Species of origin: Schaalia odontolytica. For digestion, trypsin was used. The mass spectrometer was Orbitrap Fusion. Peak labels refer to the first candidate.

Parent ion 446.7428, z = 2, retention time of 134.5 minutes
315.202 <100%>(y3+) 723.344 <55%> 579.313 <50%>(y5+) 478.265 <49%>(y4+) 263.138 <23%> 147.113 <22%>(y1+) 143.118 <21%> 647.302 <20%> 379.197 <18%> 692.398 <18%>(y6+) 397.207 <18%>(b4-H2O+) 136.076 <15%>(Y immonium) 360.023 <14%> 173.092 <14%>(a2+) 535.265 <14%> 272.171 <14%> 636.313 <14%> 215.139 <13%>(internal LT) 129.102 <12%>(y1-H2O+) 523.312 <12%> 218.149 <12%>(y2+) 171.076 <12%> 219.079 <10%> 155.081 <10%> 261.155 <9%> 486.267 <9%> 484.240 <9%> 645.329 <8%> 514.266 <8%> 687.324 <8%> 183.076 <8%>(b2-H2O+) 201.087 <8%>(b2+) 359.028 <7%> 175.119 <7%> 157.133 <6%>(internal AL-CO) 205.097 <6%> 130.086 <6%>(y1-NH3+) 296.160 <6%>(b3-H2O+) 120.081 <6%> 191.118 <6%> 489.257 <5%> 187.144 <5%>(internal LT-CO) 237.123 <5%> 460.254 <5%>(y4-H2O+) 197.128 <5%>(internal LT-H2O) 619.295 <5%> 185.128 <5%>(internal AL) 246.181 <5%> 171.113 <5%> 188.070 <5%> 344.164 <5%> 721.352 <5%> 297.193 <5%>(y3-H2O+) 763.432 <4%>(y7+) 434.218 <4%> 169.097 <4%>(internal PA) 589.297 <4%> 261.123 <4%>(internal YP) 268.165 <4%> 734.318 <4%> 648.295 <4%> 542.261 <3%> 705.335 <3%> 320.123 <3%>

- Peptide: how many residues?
  The peptide has 8 residues.

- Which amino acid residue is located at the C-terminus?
  It is lysine (K).

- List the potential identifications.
  EALTYPAK
Estimated probability: 99%
Other contenders: none close

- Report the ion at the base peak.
  The signal at m/z 315.202 corresponds to y3+, namely the last 3 residues (PAK), charge 1+.